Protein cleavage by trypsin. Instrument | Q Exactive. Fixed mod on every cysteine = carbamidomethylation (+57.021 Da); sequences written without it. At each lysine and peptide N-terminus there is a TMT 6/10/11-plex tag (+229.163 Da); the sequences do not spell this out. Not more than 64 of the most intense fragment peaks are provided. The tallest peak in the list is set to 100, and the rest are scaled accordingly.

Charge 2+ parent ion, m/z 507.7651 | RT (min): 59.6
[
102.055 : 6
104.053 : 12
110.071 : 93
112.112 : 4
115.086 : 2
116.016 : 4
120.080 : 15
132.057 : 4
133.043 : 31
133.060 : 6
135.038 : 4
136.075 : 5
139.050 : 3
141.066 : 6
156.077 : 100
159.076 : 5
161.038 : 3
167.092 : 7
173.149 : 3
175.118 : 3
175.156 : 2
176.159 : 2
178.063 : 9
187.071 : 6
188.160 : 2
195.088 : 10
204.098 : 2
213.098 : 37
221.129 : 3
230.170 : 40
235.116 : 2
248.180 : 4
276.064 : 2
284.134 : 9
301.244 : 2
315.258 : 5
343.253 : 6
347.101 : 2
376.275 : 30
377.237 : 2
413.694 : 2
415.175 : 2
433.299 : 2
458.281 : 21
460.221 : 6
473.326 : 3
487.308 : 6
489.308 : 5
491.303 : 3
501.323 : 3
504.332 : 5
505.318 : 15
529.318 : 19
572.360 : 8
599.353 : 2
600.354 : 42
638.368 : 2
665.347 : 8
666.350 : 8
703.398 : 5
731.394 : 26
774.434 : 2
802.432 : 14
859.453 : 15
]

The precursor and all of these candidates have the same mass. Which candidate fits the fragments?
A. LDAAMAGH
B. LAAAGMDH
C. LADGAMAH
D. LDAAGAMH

The peptide is LDAAMAGH (A).

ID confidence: 0.99
Matched peaks: 104.05 is M immonium, 110.07 is H immonium, 156.08 is y1, 159.08 is int(DA-CO), 187.07 is int(DA), 195.09 is y2-H2O, 213.10 is y2, 230.17 is cleaved tag, 284.13 is y3, 315.26 is a1, 343.25 is b1, 415.18 is y4, 458.28 is b2, 501.32 is a3, 529.32 is b3, 572.36 is a4, 600.35 is b4, 703.40 is a5, 731.39 is b5, 774.43 is a6, 802.43 is b6, 859.45 is b7